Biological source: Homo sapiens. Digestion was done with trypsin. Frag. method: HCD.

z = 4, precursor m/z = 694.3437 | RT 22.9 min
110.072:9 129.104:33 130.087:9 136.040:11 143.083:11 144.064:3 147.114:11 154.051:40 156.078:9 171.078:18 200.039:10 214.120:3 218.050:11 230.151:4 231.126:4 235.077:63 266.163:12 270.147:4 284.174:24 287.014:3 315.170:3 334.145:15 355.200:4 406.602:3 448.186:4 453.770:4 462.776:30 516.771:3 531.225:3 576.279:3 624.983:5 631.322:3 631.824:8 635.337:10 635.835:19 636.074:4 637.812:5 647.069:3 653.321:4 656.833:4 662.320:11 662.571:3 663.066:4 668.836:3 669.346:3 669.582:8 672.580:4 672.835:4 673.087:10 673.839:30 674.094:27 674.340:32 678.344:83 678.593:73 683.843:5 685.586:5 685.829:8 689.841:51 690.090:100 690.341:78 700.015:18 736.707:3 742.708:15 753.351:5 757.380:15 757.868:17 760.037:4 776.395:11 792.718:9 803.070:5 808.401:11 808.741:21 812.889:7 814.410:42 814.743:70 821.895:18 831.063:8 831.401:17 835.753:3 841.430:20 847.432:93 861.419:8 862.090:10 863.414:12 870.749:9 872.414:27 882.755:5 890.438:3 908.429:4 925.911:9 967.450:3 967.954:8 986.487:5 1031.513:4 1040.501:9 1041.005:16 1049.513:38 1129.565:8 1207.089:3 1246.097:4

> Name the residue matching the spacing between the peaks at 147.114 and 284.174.
A residue mass of 137.059, that of histidine (H), matches the observed gap of 137.060.

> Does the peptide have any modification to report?
Yes - oxidation on M2.

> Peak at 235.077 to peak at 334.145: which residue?
gap=99.068; residue=valine (V); residue mass=99.068

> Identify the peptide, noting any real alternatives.
SM(ox)VNTKPEKTEEDSEEVREQKHK
Confidence: 0.99

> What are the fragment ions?
147.11: y1; 284.17: y2; 462.78: y7 2+; 635.34: y10 2+; 757.38: y12 2+; 821.90: y13 2+; 872.41: y14 2+; 1049.51: y17 2+; 700.02: y17 3+; 742.71: y18 3+; 776.40: y19 3+; 814.41: y20 3+; 847.43: y21 3+; 672.58: y22 4+; 235.08: b2; 334.15: b3; 448.19: b4; 753.35: b13 2+; 925.91: b16 2+; 1246.10: b21 2+; 831.06: b21 3+; 129.10: y1-H2O; 130.09: y1-NH3; 266.16: y2-H2O; 453.77: y7-H2O 2+; 683.84: y11-H2O 2+; 812.89: y13-H2O 2+; 863.41: y14-H2O 2+; 1040.50: y17-H2O 2+; 1041.01: y17-NH3 2+; 171.08: b2-CH4SO; 270.15: b3-CH4SO; 531.23: b5-H2O; 678.34: p-CH4SO 4+; 689.84: p-H2O 4+; 690.09: p-NH3 4+; 214.12: internal VN; 230.15: internal TK; 315.17: internal VNT; 355.20: internal KPE; 110.07: immonium H; 672.84: y22 4+ 13C; 673.09: y22 4+ 13C2; 678.59: p-CH4SO 4+ 13C; 690.34: p-NH3 4+ 13C; 814.74: y20 3+ 13C; 831.40: b21 3+ 13C